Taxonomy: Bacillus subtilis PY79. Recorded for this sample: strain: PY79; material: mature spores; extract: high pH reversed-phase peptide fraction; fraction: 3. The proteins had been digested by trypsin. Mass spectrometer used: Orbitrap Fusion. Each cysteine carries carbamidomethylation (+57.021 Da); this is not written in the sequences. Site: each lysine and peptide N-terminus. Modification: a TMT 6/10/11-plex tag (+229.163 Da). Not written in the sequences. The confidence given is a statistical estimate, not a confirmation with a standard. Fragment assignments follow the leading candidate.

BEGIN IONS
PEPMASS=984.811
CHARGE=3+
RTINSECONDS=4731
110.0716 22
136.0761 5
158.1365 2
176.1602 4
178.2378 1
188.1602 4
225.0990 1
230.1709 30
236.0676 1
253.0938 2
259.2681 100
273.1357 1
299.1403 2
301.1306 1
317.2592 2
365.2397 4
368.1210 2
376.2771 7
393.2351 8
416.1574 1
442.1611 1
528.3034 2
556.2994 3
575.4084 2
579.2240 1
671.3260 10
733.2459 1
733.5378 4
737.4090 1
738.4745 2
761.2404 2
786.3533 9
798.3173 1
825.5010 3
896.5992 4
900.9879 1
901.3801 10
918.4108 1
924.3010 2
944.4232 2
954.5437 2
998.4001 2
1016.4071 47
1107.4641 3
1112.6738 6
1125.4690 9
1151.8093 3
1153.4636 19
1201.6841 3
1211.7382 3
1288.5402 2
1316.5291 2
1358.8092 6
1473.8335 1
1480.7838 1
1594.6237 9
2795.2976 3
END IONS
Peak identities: 376.28: y_1+ +K, 733.54: y_2+ +K, 896.60: y_3+ +Y, 1112.67: y_5+ +ES, 1211.74: y_6+ +V, 1358.81: y_7+ +F, 1473.83: y_8+ +D, 393.24: b_1+ +Y, 556.30: b_2+ +Y, 671.33: b_3+ +D, 786.35: b_4+ +D, 901.38: b_5+ +D, 1016.41: b_6+ +D, 1153.46: b_7+ +H, 1316.53: b_8+ +Y, 1594.62: b_10+ +YD, 998.40: b_6-H2O+, 365.24: a_1+, 528.30: a_2+, 1125.47: a_7+, 1288.54: a_8+, 225.10: int DH-CO, 253.09: int DH, 273.14: int HY-CO, 301.13: int HY, 368.12: int DDH, 416.16: int DHY, 442.16: int YYD, 579.22: int DHYY, 737.41: int ESYK, 110.07: imm(H), 136.08: imm(Y), 230.17: intact tag
Proposed peptide: YYDDDDHYYDFVESYKK (confidence 99%)
PTMs: only the fixed ones | Molecular formula: C129[13C]12H193N24[15N]3O42 | Bond coverage: 15 of 16 | Neutral mass: 2951.411 Da | Residues the ladder does not order: E13-S14